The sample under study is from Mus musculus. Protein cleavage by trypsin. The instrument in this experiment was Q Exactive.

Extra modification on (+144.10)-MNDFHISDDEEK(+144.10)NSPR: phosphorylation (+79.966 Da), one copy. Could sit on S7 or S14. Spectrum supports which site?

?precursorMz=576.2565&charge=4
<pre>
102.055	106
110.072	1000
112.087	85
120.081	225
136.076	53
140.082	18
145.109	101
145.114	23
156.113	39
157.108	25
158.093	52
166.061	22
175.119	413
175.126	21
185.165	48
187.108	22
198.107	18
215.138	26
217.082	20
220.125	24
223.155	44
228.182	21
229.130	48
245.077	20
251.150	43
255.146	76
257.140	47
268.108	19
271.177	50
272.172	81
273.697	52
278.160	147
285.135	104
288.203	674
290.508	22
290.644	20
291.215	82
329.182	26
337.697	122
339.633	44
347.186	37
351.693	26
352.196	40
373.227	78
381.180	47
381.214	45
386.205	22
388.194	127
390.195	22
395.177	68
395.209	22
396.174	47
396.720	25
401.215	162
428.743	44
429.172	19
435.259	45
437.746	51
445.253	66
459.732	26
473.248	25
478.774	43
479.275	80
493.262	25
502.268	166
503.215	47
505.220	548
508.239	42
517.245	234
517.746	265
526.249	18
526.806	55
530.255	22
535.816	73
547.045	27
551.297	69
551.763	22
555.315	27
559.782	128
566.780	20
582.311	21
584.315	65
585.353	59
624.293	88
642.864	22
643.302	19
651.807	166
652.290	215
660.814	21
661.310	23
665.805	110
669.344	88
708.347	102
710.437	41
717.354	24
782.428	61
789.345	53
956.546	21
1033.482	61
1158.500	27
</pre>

The evidence from y5 2+ at 373.227, y7 2+ at 502.268 and y8 2+ at 559.782 fits S7 and not S14. The modification is placed on S7, which gives (+144.10)-MNDFHIS(+79.97)DDEEK(+144.10)NSPR.

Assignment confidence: very high, 99%
Matched peaks: {"102.055": "Imm-E", "110.072": "Imm-H", "112.087": "Imm-R-NH3", "120.081": "Imm-F", "145.109": "whole tag", "157.108": "y1-H2O", "158.093": "y1-NH3", "175.119": "y1", "217.082": "DE-CO internal", "223.155": "HI-CO internal", "245.077": "DE internal", "251.150": "HI internal", "255.146": "y2-NH3", "257.140": "FH-CO internal", "272.172": "y2", "285.135": "FH internal", "373.227": "y5 2+", "390.195": "b2", "395.177": "b5 2+", "428.743": "y6-H2O 2+", "437.746": "y6 2+", "473.248": "y4", "493.262": "y7-H2O 2+", "502.268": "y7 2+", "505.220": "b3", "551.763": "p-H3PO4 4+", "559.782": "y8 2+", "624.293": "a4", "651.807": "y10-H3PO4 2+", "652.290": "b4", "708.347": "y11-H3PO4 2+", "789.345": "b5"}